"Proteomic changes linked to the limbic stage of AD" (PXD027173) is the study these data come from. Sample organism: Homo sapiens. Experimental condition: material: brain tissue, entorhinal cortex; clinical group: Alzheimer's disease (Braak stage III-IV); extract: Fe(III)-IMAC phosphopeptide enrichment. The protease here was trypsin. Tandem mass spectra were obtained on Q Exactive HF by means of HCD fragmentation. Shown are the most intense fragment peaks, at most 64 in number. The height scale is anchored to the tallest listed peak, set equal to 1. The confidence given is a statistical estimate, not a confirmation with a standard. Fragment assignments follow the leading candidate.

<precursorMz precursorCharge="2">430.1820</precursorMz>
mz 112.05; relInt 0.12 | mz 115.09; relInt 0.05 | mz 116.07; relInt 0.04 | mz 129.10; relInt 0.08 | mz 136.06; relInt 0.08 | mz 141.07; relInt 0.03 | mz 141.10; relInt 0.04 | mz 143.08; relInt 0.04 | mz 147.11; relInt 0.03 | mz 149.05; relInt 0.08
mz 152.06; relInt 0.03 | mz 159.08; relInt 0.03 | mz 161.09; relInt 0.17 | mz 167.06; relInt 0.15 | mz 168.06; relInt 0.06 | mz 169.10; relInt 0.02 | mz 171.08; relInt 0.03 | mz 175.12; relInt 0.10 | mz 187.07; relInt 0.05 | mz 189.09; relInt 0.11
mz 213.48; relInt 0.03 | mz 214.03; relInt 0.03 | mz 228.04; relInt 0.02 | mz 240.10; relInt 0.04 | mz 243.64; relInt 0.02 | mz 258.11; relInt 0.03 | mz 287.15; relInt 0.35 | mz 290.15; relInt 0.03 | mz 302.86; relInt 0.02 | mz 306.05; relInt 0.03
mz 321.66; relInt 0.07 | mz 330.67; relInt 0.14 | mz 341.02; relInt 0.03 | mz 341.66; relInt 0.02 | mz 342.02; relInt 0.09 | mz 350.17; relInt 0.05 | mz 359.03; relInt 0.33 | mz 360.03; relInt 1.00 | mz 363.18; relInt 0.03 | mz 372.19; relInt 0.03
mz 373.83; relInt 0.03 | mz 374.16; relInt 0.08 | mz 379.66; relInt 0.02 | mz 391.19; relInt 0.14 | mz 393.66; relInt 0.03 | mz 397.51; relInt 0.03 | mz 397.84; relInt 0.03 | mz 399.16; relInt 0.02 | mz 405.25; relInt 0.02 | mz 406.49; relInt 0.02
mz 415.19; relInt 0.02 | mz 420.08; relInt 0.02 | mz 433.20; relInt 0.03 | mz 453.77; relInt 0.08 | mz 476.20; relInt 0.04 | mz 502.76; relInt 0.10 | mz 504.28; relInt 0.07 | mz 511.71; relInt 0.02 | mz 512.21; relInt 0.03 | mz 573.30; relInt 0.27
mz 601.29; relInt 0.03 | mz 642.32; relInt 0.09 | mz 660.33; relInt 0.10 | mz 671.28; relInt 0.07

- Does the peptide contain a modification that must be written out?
  Yes, it is modified: phosphorylation on S3.

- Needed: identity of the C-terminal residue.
  Residue: arginine (R).

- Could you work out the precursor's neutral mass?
  With 1.00728 as the proton mass, (m/z − 1.00728) × 2 = 858.349 Da.

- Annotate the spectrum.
  161.09 a2, 171.08 b2-18, 175.12 y1, 189.09 b2, 243.64 y4-18^2, 258.11 b3-98, 287.15 y5-98^2, 290.15 y2, 330.67 y6-98^2, 379.66 y6^2, 391.19 y3, 504.28 y4, 573.30 y5-98, 660.33 y6-98, 671.28 y5

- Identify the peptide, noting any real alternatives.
  1. TSS[Phospho]LTDR, confident, 99%